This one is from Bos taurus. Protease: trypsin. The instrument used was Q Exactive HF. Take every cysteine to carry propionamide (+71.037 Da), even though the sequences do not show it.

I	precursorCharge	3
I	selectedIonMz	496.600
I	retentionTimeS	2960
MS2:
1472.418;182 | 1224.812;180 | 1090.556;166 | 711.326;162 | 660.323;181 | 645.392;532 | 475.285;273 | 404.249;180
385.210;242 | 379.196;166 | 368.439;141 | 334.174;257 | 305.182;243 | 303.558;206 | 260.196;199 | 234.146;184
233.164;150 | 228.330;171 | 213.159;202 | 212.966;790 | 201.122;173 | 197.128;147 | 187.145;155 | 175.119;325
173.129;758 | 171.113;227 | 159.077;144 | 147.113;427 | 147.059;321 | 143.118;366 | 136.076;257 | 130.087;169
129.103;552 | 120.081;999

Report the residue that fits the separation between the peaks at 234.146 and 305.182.
The separation is 71.036, consistent with alanine (A) at residue mass 71.037.

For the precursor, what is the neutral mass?
1486.778 Da, obtained as 3 × (m/z − 1.00728).

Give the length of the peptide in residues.
The peptide is 15 residues long.

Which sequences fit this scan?
  VDVAVNCAGIAVASK: high, 99%

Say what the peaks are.
129.103 → y_1-H2O
130.087 → y_1-NH3
147.113 → y_1
234.146 → y_2
305.182 → y_3
385.210 → b_4
404.249 → y_4
475.285 → y_5
645.392 → y_7

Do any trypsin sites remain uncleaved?
Missed cleavages: none.

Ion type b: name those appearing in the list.
b4.

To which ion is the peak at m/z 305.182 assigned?
m/z: 305.182 | Ion: y_3 | Description: the last 3 residues (ASK), charge 1+